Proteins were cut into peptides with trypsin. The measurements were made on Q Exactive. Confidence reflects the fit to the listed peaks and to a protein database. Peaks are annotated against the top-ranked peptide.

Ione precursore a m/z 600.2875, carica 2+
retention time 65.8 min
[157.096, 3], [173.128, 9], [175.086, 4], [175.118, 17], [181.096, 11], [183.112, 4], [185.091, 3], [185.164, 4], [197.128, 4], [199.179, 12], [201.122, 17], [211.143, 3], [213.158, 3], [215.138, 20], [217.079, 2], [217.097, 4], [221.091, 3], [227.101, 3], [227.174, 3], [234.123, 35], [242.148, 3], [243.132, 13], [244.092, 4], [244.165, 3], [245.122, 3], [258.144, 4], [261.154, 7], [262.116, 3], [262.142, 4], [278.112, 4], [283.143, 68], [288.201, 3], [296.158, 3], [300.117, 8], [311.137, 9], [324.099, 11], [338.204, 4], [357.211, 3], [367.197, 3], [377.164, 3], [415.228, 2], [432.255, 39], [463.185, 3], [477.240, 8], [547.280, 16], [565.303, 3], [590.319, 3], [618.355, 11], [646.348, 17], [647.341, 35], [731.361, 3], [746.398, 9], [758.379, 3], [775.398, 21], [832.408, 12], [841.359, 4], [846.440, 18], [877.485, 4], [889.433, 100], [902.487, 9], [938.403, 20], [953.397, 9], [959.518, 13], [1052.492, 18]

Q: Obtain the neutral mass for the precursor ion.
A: 1198.560 Da, where the mass equals 2 times (m/z − 1.00728).

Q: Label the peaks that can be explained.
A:
y1 +R	175.118
y4 +GIS	432.255
y5 +D	547.280
y6 +V	646.348
y8 +GE	832.408
y9 +G	889.433
y10 +Y	1052.492
b2 +FY	311.137
y2-NH3	245.122
y4-NH3	415.228
a2	283.143
internal IS-CO	173.128
internal IS-H2O	183.112
internal IS	201.122
internal YG	221.091
internal GGE	244.092
internal GIS	258.144
internal YGG	278.112

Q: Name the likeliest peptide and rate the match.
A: FYGGEVDGISR (0.99)

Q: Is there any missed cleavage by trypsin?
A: Zero missed sites.

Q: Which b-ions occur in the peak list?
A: b2.

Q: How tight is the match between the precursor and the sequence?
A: The m/z should be 600.2882 in theory, so the error is -1.2 ppm.